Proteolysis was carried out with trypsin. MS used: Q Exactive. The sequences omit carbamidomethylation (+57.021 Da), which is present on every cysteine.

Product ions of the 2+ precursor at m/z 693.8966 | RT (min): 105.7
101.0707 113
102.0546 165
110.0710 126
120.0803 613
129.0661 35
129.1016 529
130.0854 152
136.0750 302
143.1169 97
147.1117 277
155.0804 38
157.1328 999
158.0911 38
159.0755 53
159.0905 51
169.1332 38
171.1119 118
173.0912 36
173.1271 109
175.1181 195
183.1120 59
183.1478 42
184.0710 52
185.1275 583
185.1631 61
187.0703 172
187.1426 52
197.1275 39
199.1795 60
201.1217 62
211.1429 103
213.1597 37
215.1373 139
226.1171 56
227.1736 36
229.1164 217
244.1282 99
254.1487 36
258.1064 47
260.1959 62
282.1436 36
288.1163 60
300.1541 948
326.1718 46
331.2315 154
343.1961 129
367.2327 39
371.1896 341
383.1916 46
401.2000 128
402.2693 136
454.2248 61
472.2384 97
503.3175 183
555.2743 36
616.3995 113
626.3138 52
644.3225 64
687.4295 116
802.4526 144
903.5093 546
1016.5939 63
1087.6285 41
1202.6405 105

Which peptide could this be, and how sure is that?
ALDALTDAITAALK (confidence 99%)

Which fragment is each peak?
y1 at 147.1117, y2 at 260.1959, y3 at 331.2315, y4 at 402.2693, y5 at 503.3175, y6 at 616.3995, y7 at 687.4295, y8 at 802.4526, y9 at 903.5093, y10 at 1016.5939, y11 at 1087.6285, b2 at 185.1275, b3 at 300.1541, b4 at 371.1896, y1-18 at 129.1016, y1-17 at 130.0854, b3-18 at 282.1436, a2 at 157.1328, a4 at 343.1961, internal TA-18 at 155.0804, internal DA-28 at 159.0755, internal TA at 173.0912, internal DA at 187.0703, internal LT-28 at 187.1426, internal LT-18 at 197.1275, internal LD-28 at 201.1217, internal LT at 215.1373, internal TAA-18 at 226.1171, internal LD at 229.1164, internal TAA at 244.1282, internal TDA at 288.1163, internal DALT at 401.2000

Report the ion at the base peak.
mz=157.1328; ion=a2; description=the first 2 residues (AL), charge 1+, minus CO

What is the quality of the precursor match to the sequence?
The calculated m/z is 693.8956, so the error is +1.5 ppm.

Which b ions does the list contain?
b2, b3 and b4.

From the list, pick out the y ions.
y1, y2, y3, y4, y5, y6, y7, y8, y9, y10 and y11.